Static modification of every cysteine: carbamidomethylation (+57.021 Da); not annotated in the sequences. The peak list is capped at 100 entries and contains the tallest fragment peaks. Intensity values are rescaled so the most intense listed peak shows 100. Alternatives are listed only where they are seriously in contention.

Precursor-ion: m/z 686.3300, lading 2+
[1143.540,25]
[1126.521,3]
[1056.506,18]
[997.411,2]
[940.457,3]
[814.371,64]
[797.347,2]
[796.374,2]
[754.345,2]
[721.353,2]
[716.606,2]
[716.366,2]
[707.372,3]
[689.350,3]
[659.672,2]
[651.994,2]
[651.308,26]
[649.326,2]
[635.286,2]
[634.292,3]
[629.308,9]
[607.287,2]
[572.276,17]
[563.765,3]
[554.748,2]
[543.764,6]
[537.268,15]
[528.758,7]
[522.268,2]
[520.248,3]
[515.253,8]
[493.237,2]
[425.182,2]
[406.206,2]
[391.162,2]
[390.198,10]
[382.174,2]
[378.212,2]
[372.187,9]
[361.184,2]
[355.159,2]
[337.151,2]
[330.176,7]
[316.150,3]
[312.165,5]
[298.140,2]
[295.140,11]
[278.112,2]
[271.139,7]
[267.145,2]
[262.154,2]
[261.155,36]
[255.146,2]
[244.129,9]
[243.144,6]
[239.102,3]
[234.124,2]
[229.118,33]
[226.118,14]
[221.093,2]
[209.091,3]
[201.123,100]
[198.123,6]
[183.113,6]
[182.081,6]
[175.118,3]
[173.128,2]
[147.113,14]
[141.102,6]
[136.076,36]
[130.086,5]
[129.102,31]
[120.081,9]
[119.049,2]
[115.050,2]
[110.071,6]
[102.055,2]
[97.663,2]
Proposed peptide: DLSK(+114.04)YNFENK [very high, 99%]
Elemental formula: C60H90N16O21
Calculated mass: 1370.6466 Da
Bond coverage: 8 of 9
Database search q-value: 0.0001
Taxon: Mus musculus
Observed mass: 1370.645 Da
Order not fixed by the main ion series: D1-L2
Ion assignments: immonium E at 102.055, immonium F at 120.081, y_1-H2O+ at 129.102, y_1-NH3+ at 130.086, immonium Y at 136.076, y_1+ at 147.113, a_2+ at 201.123, b_2+ at 229.118, y_2-H2O+ at 243.144, y_2-NH3+ at 244.129, y_2+ at 261.155, internal YN at 278.112, b_3-H2O+ at 298.140, internal SK(+114.04)-H2O at 312.165, b_3+ at 316.150, internal SK(+114.04) at 330.176, y_3-H2O+ at 372.187, internal K(+114.04)Y-CO at 378.212, y_3+ at 390.198, internal NFE at 391.162, internal K(+114.04)Y at 406.206, internal YNF at 425.182, internal SK(+114.04)Y at 493.237, internal K(+114.04)YN at 520.248, y_7++ at 528.758, y_4+ at 537.268, y_8-NH3++ at 563.765, y_8++ at 572.276, internal SK(+114.04)YN at 607.287, y_5+ at 651.308, b_5+ at 721.353, y_6-NH3+ at 797.347, y_6+ at 814.371, y_7+ at 1056.506, y_8-NH3+ at 1126.521, y_8+ at 1143.540

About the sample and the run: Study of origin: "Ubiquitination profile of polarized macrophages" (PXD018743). The sample was prepared from Mus musculus. Sample conditions: material: macrophages; treatment: lipopolysaccharide; extract: K-ε-GG ubiquitin remnant peptide enrichment. Digestion: trypsin. MS2 spectra: HCD, acquired on Q Exactive.